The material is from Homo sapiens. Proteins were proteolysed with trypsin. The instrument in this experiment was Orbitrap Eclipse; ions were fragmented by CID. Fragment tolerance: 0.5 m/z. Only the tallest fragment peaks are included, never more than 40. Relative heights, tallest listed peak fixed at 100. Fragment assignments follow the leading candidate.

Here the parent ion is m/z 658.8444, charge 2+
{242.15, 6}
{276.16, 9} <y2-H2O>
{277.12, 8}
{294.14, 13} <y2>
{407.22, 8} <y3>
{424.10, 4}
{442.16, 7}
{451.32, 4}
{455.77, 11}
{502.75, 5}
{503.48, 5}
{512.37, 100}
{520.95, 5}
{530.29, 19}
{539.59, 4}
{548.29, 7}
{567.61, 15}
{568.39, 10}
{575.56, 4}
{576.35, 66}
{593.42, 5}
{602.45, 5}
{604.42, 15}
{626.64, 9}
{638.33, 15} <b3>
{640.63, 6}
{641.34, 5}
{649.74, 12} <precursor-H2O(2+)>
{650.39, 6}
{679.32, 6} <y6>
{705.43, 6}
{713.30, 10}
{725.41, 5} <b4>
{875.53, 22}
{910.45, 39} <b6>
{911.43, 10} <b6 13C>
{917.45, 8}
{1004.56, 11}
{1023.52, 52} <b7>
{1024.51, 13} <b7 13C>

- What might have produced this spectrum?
  (+304.21)-EGFSGQIQF [almost certain]